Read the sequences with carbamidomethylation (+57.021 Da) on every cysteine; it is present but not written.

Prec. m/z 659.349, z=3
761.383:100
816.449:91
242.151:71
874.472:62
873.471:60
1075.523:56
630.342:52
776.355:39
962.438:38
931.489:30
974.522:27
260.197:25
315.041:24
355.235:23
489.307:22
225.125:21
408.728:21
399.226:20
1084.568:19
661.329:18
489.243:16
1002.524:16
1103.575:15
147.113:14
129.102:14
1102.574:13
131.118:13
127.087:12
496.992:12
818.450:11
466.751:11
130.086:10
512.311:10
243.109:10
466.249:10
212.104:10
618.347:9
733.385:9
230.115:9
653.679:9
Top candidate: [Carbamyl]-LAMTGLMLGATGPTETQIK
Confidence: firm
Alternatives: -
Mods: carbamylation on the N-terminus
Molecular formula: C84H146N22O28S2
Bonds covered: 10 of 18
From protein: Protein Z-dependent protease inhibitor (SERPINA10, Q9UK55)
Protein positions: 107-125
Residues the ladder does not order: L1-M7, P13-T14, T16-Q17
Peak labels: 147.11 -> y1+, 260.20 -> y2+, 489.31 -> y4+, 618.35 -> y5+, 816.45 -> y7+, 408.73 -> y7++, 873.47 -> y8+, 974.52 -> y9+, 1102.57 -> y11+, 761.38 -> b7+, 931.49 -> b9+, 1002.52 -> b10+, 1103.58 -> b11+, 130.09 -> y1-NH3+, 1084.57 -> y11-H2O+, 129.10 -> a1+, 653.68 -> parent-NH3+++, 212.10 -> internal TQ-H2O, 230.12 -> internal TQ, 242.15 -> internal QI, 874.47 -> y8+ 13C

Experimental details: The sample analysed here came from Homo sapiens. The technique used to fragment the peptides was HCD.